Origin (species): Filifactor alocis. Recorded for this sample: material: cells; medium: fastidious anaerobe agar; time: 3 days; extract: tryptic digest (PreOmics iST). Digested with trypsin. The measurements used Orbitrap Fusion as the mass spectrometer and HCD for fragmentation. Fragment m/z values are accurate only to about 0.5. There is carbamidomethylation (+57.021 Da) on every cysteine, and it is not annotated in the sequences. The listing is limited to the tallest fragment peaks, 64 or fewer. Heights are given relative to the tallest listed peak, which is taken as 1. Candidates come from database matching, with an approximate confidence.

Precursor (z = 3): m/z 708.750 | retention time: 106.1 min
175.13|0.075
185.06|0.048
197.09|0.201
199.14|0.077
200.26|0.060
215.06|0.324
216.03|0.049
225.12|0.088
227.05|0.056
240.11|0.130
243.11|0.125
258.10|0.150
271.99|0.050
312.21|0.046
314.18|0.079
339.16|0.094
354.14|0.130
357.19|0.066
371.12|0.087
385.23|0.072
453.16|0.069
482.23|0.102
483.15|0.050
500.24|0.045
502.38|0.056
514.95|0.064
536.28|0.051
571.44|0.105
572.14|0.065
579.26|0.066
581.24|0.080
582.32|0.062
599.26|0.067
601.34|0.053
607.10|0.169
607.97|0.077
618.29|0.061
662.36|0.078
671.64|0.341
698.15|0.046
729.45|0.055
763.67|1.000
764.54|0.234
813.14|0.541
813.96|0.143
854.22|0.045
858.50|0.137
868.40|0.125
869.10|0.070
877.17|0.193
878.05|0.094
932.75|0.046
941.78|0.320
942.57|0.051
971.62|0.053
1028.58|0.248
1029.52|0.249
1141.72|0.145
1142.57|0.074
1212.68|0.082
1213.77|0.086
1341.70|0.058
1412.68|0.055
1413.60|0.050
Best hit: ELEQVLAEALGLEKVTLLR
How sure: very strong
PTMs: none
Molecular formula: C95H166N24O30
Calculated monoisotopic mass: 2123.2202 Da
Protein match: Arginine deiminase (arcA, D6GTZ4)
Precursor neutral mass: 2123.228 Da
Fragment matches:
  175.13 y1
  502.38 y4
  601.34 y5
  729.45 y6
  858.50 y7
  971.62 y8
  1028.58 y9
  514.95 y9++
  1141.72 y10
  571.44 y10++
  1212.68 y11
  607.10 y11++
  1341.70 y12
  671.64 y12++
  1412.68 y13
  763.67 y14++
  813.14 y15++
  877.17 y16++
  941.78 y17++
  243.11 b2
  500.24 b4
  599.26 b5
  662.36 y12-H2O++
  225.12 b2-H2O
  354.14 b3-H2O
  482.23 b4-H2O
  581.24 b5-H2O
  215.06 a2
  868.40 y16-H2O++ or y16-NH3++
  1142.57 y10 iso1
  1413.60 y13 iso1